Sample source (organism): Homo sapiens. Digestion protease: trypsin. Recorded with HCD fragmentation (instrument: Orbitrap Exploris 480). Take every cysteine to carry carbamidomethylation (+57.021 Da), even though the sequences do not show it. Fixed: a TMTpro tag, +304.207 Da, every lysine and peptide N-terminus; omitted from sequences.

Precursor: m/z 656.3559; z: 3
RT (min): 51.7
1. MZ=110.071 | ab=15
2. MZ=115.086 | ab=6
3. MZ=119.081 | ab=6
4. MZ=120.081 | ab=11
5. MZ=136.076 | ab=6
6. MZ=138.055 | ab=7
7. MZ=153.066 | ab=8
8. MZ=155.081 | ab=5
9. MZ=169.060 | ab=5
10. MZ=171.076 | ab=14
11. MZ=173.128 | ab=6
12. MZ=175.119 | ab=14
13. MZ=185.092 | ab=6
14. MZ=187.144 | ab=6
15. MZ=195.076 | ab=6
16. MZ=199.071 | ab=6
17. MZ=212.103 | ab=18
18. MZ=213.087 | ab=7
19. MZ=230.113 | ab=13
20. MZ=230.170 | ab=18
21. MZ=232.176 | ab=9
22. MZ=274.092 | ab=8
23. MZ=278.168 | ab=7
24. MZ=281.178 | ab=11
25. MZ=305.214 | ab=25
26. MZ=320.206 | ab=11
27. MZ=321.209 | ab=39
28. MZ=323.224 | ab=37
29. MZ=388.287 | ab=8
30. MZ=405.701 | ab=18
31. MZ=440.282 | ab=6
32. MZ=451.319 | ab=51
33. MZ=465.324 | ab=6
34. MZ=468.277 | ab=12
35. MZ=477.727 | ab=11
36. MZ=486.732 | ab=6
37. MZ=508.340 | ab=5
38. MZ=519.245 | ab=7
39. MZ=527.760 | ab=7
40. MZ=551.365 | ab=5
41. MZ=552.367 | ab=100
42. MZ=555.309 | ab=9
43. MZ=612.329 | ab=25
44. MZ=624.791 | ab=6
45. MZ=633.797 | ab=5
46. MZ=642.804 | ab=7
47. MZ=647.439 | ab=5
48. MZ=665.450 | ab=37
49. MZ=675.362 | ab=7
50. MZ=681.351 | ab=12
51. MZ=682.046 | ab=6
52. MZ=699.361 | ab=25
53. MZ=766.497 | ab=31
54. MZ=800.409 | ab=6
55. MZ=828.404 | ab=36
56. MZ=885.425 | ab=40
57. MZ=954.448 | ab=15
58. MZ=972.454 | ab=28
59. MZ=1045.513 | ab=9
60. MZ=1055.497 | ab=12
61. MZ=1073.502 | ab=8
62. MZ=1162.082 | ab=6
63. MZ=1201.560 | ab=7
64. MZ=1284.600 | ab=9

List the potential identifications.
YSGSEGSTQTLTK (0.99)

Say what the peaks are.
136.08 (Imm-Y); 212.10 (internal-TQ-H2O); 230.11 (internal-TQ); 305.21 (cleaved tag); 440.28 (a1); 451.32 (y1); 468.28 (b1); 552.37 (y2); 555.31 (b2); 612.33 (b3); 647.44 (y3-H2O); 665.45 (y3); 681.35 (b4-H2O); 699.36 (b4); 766.50 (y4); 800.41 (a5); 828.40 (b5); 885.43 (b6); 954.45 (b7-H2O); 972.45 (b7); 1045.51 (a8); 1055.50 (b8-H2O); 1073.50 (b8); 1201.56 (b9); 1284.60 (b10-H2O)

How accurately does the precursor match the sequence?
A theoretical m/z of 656.3574 puts the error at -2.3 ppm.

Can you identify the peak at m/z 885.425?
The m/z 885.425 peak is b6, meaning the first 6 residues (YSGSEG), charge 1+.

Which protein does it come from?
Protein S100-P (S100P, P25815), residues 18 to 30.